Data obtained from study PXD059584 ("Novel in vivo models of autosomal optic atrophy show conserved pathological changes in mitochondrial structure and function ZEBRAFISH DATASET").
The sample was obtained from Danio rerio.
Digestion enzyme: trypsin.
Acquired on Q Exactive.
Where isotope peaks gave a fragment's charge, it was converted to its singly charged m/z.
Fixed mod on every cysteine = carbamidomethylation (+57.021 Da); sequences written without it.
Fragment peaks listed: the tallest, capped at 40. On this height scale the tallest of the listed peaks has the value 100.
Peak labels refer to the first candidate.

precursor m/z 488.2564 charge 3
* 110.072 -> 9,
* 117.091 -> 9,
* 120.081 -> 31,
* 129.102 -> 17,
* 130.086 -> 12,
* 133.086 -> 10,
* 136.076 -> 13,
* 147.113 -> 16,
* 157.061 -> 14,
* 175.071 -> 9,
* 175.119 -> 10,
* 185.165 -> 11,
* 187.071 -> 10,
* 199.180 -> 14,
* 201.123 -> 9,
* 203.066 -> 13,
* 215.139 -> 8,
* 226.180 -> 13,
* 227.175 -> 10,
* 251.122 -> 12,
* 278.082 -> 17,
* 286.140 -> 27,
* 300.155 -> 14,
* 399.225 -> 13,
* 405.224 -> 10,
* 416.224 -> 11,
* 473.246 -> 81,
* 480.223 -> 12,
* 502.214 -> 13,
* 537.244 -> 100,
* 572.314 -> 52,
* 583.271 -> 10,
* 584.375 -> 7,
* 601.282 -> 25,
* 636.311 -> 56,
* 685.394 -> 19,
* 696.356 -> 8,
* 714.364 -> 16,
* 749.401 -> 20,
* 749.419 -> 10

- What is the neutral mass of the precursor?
  The expression (m/z − 1.00728) × 3 evaluates to 1461.747 Da.

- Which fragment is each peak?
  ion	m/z
y1+	175.119
y4+	480.223
y5+	537.244
y6+	636.311
y7+	749.401
b2+	203.066
b5+	502.214
b6+	601.282
b7+	714.364
y4-CH4SO+	416.224
y5-CH4SO+	473.246
y6-CH4SO+	572.314
y7-CH4SO+	685.394
b6-H2O+	583.271
b7-H2O+	696.356
a2+	175.071
int DIG	286.140
int IGE	300.155
int IGEV	399.225

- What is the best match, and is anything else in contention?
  {"SDIGEVLLVGGM[Oxidation]TR": "secure"}